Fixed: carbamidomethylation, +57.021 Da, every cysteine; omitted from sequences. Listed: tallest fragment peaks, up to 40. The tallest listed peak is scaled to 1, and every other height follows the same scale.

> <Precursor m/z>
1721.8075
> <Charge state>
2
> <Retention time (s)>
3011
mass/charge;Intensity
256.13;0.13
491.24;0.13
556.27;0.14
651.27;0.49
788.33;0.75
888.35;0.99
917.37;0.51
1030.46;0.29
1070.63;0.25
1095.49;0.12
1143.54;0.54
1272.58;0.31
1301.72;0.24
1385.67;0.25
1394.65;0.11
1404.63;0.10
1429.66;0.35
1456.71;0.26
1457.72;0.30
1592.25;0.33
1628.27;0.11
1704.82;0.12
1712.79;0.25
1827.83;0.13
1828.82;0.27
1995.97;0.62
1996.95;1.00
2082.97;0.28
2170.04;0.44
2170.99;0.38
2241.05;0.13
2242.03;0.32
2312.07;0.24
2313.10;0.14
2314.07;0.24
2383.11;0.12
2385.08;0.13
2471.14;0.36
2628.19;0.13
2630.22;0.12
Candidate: STAPSAAASASASAAASSPAGGGAEALELLEHCGVCR [99%]
Monoisotopic mass: 3441.5889 Da | Error: +3.4 ppm | Bonds covered: 17 of 36 | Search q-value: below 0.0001 | Protein: Transcription intermediary factor 1-beta (TRIM28, Q13263) | Protein's organism: Homo sapiens | Precursor neutral mass: 3441.600 Da | Order taken from the database: S1-A3, P4-A10, S11-S13, A16-S17, P19-A20, G21-E25, G34-R37
Identified fragments: int(APS) = 256.13 | y4 = 491.24 | y5 = 651.27 | y6 = 788.33 | y7 = 917.37 | y8 = 1030.46 | y9 = 1143.54 | y10 = 1272.58 | y11 = 1385.67 | b18-H2O = 1429.66 | y12 = 1456.71 | y12 13C = 1457.72 | y34²⁺ = 1592.25 | parent-H2O²⁺ = 1712.79 | y17 = 1827.83 | y17 13C = 1828.82 | y19 = 1995.97 | y20 = 2082.97 | b27 = 2170.99 | y22 = 2241.05 | y23 = 2312.07 | y24 = 2383.11 | y27 = 2628.19

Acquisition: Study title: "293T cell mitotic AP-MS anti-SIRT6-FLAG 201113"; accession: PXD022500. Sample organism: Homo sapiens. Conditions of this sample: strain: HEK293T; material: cells; treatment: paclitaxel (mitotic arrest); time: mitosis; medium: DMEM with 10% fetal bovine serum; extract: anti-FLAG immunoprecipitation, in-gel digest. The peptides result from digestion with trypsin. The instrument in this experiment was Q Exactive HF; ions were fragmented by HCD.